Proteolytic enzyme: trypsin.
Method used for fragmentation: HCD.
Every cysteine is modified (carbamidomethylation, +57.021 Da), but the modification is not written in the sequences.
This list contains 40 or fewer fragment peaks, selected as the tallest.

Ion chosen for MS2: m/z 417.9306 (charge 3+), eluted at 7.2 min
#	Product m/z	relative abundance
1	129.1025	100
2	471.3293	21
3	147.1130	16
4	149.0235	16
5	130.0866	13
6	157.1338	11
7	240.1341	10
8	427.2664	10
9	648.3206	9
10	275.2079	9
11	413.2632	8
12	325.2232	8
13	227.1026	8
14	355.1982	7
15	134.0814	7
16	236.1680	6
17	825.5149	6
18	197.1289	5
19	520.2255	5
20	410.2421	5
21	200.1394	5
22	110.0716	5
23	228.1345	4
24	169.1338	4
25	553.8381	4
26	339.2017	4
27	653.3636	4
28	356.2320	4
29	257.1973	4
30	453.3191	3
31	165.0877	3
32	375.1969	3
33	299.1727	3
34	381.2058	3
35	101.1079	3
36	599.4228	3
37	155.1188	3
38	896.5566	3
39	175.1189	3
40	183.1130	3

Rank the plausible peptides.
KQVAPEKPVKK, 99%

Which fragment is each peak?
129.1025 = y1-H2O | 471.3293 = y4 | 147.1130 = y1 | 130.0866 = y1-NH3 | 240.1341 = b2-NH3 | 427.2664 = b4 | 275.2079 = y2 | 413.2632 = y7 2+ | 325.2232 = internal KPV | 355.1982 = internal PEK | 236.1680 = y4 2+ | 825.5149 = y7 | 410.2421 = b4-NH3 | 553.8381 = y10-NH3 2+ | 339.2017 = b3-NH3 | 653.3636 = b6 | 356.2320 = b3 | 257.1973 = y2-H2O | 453.3191 = y4-H2O | 299.1727 = internal QVA | 101.1079 = a1 | 599.4228 = y5 | 896.5566 = y8